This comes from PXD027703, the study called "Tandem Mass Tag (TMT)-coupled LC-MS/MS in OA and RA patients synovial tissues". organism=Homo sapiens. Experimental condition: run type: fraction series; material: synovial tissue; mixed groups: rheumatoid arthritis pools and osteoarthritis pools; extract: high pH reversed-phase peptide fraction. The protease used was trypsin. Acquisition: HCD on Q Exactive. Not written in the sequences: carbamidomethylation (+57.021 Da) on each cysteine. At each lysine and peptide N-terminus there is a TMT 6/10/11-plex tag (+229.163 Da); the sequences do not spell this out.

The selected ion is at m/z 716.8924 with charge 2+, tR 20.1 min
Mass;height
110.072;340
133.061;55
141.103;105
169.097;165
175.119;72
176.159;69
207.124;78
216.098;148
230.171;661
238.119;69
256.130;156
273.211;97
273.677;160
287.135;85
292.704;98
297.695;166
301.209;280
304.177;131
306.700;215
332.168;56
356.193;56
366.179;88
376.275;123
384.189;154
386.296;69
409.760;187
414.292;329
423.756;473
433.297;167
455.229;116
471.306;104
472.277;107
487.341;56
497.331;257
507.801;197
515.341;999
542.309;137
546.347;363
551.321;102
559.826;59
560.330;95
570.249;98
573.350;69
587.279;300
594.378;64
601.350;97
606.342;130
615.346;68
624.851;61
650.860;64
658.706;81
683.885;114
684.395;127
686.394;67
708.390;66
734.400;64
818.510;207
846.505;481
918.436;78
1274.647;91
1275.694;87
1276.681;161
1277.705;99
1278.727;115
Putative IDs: {"AITPPHPASQAN": "99%"}
Precursor error: +2.0 ppm; Bond coverage: 8 of 11; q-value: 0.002; Protein: Fibulin-1 (FBLN1, P23142); Position in protein: 620-631; Organism: Homo sapiens; Precursor neutral mass: 1431.770 Da
Assignments:
- 110.072: immonium H
- 133.061: y1
- 141.103: int. PA-CO
- 169.097: int. PA
- 216.098: int. SQ
- 230.171: tag ion
- 238.119: int. PAS-H2O
- 256.130: int. PAS
- 273.211: a1
- 287.135: int. ASQ
- 301.209: b1
- 384.189: int. PASQ
- 386.296: a2
- 414.292: b2
- 423.756: b6++
- 455.229: int. PASQA
- 487.341: a3
- 497.331: b3-H2O
- 507.801: b8++
- 515.341: b3
- 542.309: b9-H2O++
- 551.321: b9++
- 570.249: y6-NH3
- 587.279: y6
- 594.378: b4-H2O
- 606.342: b10-H2O++
- 615.346: b10++
- 650.860: b11++
- 818.510: a6
- 846.505: b6
- 918.436: y9